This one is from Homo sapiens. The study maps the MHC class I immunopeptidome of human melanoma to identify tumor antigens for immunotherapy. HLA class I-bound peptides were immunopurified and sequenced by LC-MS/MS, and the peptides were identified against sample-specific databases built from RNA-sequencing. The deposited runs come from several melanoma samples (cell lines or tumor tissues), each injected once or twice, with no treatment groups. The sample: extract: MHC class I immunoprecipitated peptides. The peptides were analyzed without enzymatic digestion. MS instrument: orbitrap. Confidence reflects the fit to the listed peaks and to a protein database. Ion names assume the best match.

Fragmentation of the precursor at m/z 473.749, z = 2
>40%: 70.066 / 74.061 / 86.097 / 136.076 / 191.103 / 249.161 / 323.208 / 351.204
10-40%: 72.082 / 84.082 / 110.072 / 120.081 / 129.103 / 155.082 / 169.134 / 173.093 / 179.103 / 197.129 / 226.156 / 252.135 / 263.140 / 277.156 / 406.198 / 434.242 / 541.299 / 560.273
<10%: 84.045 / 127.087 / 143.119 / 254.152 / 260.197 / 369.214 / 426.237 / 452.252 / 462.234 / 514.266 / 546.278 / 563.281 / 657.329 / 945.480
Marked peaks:
- 191.103: y2
- 249.161: a2
- 136.076: immonium Y
- 70.066: immonium P
- 74.061: immonium T
- 86.097: immonium L/I
- 351.204: internal-PGPV
- 72.082: immonium V
- 277.156: b2
- 560.273: b5
- 169.134: internal-PV-CO
- 173.093: y2-H2O
- 155.082: internal-PG
- 541.299: y6
- 252.135: internal-PGP
- 197.129: internal-PV
- 406.198: b3
- 657.329: b6
- 369.214: y4-H2O
- 452.252: internal-PGPVT
- 254.152: internal-GPV
- 426.237: y5-H2O
- 127.087: internal-PG-CO
- 84.045: immonium E-H2O
Putative peptide: YLEPGPVTA
Match probability: 0.99
Formula: C44H67N9O14
Monoisotopic mass: 945.4807 Da
Share of listed intensity explained: 76%
Cleavages seen: 5 of 8
From protein: Melanocyte protein PMEL (PMEL, P40967)
Protein positions: 280-288
Order taken from the database: Y1-L2, P4-G5, T8-A9